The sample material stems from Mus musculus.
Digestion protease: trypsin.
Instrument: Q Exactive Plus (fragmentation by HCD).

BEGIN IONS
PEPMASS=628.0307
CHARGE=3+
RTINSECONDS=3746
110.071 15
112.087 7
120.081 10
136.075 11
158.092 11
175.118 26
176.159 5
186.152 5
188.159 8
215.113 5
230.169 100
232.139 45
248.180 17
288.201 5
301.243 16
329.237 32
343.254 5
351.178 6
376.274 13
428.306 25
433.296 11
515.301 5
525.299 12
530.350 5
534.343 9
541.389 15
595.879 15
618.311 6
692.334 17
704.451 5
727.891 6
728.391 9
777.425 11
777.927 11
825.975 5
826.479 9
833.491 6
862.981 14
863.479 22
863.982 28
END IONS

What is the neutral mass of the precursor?
Applying (m/z − 1.00728) × 3 yields 1881.070 Da.

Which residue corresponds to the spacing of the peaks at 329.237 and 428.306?
The residue mass of valine (V) is 99.068, which matches the gap of 99.069.

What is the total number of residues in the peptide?
It has 12 residues.

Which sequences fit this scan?
[+229.1629]-VVIYEK[+229.1629]PSFEGR
Assignment confidence: 99%
Next best: n/a

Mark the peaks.
112.09 is immonium R-NH3; 120.08 is immonium F; 136.08 is immonium Y; 158.09 is y1-NH3; 175.12 is y1; 215.11 is y2-NH3; 230.17 is intact tag; 232.14 is y2; 301.24 is a1; 329.24 is b1; 428.31 is b2; 525.30 is y7 2+; 541.39 is b3; 595.88 is b6 2+; 692.33 is y6; 704.45 is b4; 727.89 is y10 2+; 728.39 is y10 2+ isotope; 777.43 is y11 2+; 777.93 is y11 2+ isotope; 825.98 is b10 2+; 833.49 is b5